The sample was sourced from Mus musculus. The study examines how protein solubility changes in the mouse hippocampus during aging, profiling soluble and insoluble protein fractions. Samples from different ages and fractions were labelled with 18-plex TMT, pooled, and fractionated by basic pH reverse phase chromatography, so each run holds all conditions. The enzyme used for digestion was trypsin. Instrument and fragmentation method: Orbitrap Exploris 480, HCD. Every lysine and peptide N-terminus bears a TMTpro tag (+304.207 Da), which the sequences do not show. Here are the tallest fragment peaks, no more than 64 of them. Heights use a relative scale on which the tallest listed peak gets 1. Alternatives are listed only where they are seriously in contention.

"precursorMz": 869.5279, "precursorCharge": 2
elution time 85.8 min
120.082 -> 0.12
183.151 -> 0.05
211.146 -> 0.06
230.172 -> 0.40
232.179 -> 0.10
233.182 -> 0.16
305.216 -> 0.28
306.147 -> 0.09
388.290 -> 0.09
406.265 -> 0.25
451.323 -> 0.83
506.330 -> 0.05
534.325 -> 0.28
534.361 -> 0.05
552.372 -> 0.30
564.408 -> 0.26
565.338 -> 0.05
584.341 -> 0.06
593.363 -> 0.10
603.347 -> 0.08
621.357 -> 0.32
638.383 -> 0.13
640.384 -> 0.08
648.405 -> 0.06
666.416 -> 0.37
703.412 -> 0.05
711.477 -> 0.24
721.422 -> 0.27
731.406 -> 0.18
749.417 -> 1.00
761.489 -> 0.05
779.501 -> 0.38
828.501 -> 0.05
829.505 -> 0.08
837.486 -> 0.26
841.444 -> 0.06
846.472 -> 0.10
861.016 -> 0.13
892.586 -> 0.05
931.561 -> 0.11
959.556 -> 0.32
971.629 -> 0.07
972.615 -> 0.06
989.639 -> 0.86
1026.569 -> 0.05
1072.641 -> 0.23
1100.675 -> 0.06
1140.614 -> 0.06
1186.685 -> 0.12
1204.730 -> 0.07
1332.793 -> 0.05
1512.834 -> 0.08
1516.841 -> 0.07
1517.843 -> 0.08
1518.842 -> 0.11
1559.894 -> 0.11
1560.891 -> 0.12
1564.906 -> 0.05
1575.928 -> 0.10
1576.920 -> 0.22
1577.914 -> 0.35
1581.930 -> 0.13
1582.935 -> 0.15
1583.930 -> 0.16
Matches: {"TQSQPILNTK": "99%"}
Mods: only the fixed ones
Chemical formula: C64[13C]14H134N16[15N]4O23
Calculated monoisotopic mass: 1737.0282 Da
Share of listed intensity explained: 64%
Cleavages seen: 9 of 9
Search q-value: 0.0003
Ion assignments:
- int(PI-CO), 183.151
- int(PI), 211.146
- intact tag, 305.216
- b1, 406.265
- y1, 451.323
- a2, 506.330
- b2, 534.325
- y2-H2O, 534.361
- y2, 552.372
- a3, 593.363
- b3-H2O, 603.347
- b3, 621.357
- y3-H2O, 648.405
- y3, 666.416
- a4, 721.422
- b4-H2O, 731.406
- b4, 749.417
- y4-H2O, 761.489
- y4, 779.501
- b5, 846.472
- parent-NH3++, 861.016
- y5, 892.586
- a6, 931.561
- b6, 959.556
- y6-H2O, 971.629
- y6-NH3, 972.615
- y6, 989.639
- b7, 1072.641
- y7-NH3, 1100.675
- b8, 1186.685
- y8, 1204.730
- y9, 1332.793